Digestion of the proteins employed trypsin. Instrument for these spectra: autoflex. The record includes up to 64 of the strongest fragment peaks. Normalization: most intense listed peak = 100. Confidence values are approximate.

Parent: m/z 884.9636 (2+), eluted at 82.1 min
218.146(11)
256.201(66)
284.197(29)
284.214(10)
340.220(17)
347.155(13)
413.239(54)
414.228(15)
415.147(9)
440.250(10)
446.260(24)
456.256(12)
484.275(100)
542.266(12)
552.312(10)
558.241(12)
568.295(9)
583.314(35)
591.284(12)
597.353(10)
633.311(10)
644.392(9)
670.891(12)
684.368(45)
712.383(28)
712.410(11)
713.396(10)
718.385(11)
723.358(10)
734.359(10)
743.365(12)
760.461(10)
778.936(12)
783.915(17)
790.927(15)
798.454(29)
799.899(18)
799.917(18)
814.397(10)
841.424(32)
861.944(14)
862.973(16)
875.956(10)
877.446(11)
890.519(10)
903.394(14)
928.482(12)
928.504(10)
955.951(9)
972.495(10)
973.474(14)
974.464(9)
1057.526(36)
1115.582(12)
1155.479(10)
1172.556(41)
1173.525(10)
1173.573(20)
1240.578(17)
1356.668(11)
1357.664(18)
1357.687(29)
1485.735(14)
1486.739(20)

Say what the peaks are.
[(218.146, "y2"), (256.201, "a2"), (284.197, "b2"), (413.239, "b3"), (446.260, "y4"), (484.275, "b4"), (583.314, "y5"), (597.353, "b5"), (684.368, "y6"), (712.383, "b6"), (734.359, "y13-18(2+)"), (743.365, "y13(2+)"), (799.917, "y14(2+)"), (841.424, "b7"), (875.956, "precursor-18(2+)"), (928.482, "y8"), (1057.526, "y9"), (1172.556, "y10"), (1356.668, "y12"), (1357.664, "y12 isotope"), (1485.735, "y13"), (1486.739, "y13 isotope")]

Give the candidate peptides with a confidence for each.
#1 (cam)-LLEALDEMLTHDIAK (strong)

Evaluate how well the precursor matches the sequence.
Theoretical m/z 884.9611; mass error +2.8 ppm.

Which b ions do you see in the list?
b2, b3, b4, b5, b6 and b7.

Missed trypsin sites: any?
No.

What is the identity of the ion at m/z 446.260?
The ion at m/z 446.260 is y4, corresponding to the last 4 residues (DIAK), charge 1+.